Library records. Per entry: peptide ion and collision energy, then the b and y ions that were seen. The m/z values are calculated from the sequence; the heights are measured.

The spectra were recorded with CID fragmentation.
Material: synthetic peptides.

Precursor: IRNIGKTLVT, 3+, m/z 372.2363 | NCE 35
120.0655	128	y1+
249.1634	12	b4++
366.2367	290	y7++
384.2354	23	b3+
448.7874	105	b8++
498.3217	999	b9++
554.3409	23	b5+
618.3821	23	y6+

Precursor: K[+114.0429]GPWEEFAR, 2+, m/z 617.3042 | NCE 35
175.1190	20	y1+
246.1561	60	y2+
300.1666	240	b2+
393.2245	170	y3+
397.2194	10	b3+
467.7245	190	y7++
494.7298	10	b7++
496.2352	30	y8++
522.2671	300	y4+
530.2484	50	b8++
583.2987	140	b4+
651.3097	310	y5+
712.3413	150	b5+
837.3890	70	y6+
841.3839	80	b6+
934.4418	999	y7+
988.4523	70	b7+
991.4632	230	y8+
1059.4894	120	b8+

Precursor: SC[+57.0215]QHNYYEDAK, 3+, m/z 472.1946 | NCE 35
147.1128	57	y1+
218.1499	490	y2+
231.6134	38	y4++
248.0699	358	b2+
257.0974	38	b4++
313.1450	113	y5++
314.1188	151	b5++
333.1768	170	y3+
376.1285	38	b3+
394.6767	94	y6++
395.6505	302	b6++
451.6982	189	y7++
462.2195	980	y4+
477.1822	38	b7++
513.1874	151	b4+
520.2276	245	y8++
541.7034	189	b8++
584.2569	999	y9++
599.2169	603	b9++
625.2828	754	y5+
627.2303	132	b5+
634.7355	57	b10++
664.2722	302	y10++
788.3461	132	y6+
790.2937	151	b6+
902.3890	57	y7+
953.3571	75	b7+

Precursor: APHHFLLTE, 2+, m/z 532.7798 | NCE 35
169.0972	10	b2+
249.1081	539	y2+
306.1561	20	b3+
352.1874	30	b6++
362.1922	140	y3+
408.7294	170	b7++
443.2150	60	b4+
448.7349	430	y7++
459.2532	989	b8++
475.2762	120	y4+
497.2613	150	y8++
590.2834	100	b5+
622.3447	50	y5+
703.3674	480	b6+
759.4036	40	y6+
816.4515	999	b7+
896.4625	50	y7+
917.4992	150	b8+

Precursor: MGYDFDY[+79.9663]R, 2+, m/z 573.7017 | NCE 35
175.1190	30	y1+
189.0692	60	b2+
340.6256	10	y4++
352.1326	250	b3+
418.1486	999	y2+
467.1595	380	b4+
479.6707	430	y6++
508.1815	90	y7++
533.1755	370	y3+
614.2279	80	b5+
680.2440	699	y4+
729.2549	679	b6+
795.2709	849	y5+
958.3342	260	y6+
972.2845	20	b7+
1015.3557	500	y7+

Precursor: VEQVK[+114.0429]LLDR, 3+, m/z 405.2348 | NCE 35
175.1190	430	y1+
202.1186	40	y3++
229.1183	220	b2+
258.6606	90	y4++
290.1459	420	y2+
349.6952	360	b5++
357.1768	430	b3+
379.7296	999	y5++
429.2638	160	y6++
456.2453	559	b4+
462.7793	150	b7++
493.2931	230	y7++
516.3140	779	y4+
520.2928	70	b8++
557.8144	130	y8++
698.3832	80	b5+
758.4519	10	y5+
811.4672	50	b6+

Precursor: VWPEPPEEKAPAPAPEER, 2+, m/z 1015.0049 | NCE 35
530.2569	20	y4+
698.3468	50	y6+
710.8570	10	y13++
750.3801	30	b14++
759.3834	659	y14++
863.4278	20	b16++
866.4366	150	y8+
872.4310	999	y16++
937.4738	70	y9+
964.4411	20	b8+
965.4707	50	y17++
1065.5687	40	y10+
1163.5731	40	b10+
1194.6113	30	y11+
1331.6631	20	b12+
1420.7067	20	y13+
1499.7529	10	b14+
1517.7594	160	y14+
1743.8549	50	y16+

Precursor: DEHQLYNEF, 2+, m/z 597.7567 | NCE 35
245.0768	20	b2+
295.1288	60	y2+
382.1357	20	b3+
409.1718	190	y3+
450.6960	60	b7++
475.7220	10	y7++
510.1943	60	b4+
515.2172	999	b8++
540.2433	20	y8++
572.2351	180	y4+
623.2784	270	b5+
685.3192	30	y5+
786.3417	410	b6+
813.3777	30	y6+
900.3846	260	b7+
950.4366	20	y7+
1029.4272	400	b8+

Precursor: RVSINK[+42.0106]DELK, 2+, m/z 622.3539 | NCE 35
256.1768	30	b2+
260.1969	210	y2+
343.2088	40	b3+
370.7243	330	b6++
389.2395	310	y3+
428.2378	120	b7++
451.2531	30	y7++
456.2929	110	b4+
492.7591	50	b8++
494.7691	20	y8++
504.2664	120	y4+
544.3033	10	y9++
549.3011	20	b9++
570.3358	120	b5+
674.3719	50	y5+
740.4413	210	b6+
788.4149	80	y6+
855.4683	999	b7+
901.4989	20	y7+
984.5109	939	b8+
988.5309	30	y8+
1087.5994	30	y9+
1097.5950	909	b9+

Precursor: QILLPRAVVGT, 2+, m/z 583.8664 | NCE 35
242.1499	73	b2+
276.1554	36	y3+
355.2340	109	b3+
406.7531	36	y8++
446.2609	36	y5+
463.2951	36	y9++
468.3181	200	b4+
495.8266	200	b9++
519.8372	91	y10++
524.3373	545	b10++
565.3708	381	b5+
602.3621	18	y6+
699.4148	999	y7+
721.4719	18	b6+
812.4988	145	y8+
891.5775	91	b8+
925.5829	291	y9+
990.6459	54	b9+
1047.6674	18	b10+

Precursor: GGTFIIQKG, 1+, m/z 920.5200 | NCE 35
332.1928	194	y3+
363.1663	166	b4+
445.2769	569	y4+
476.2504	930	b5+
558.3610	208	y5+
589.3344	999	b6+
705.4294	125	y6+
717.3930	902	b7+
806.4771	83	y7+
845.4880	458	b8+
863.4985	28	y8+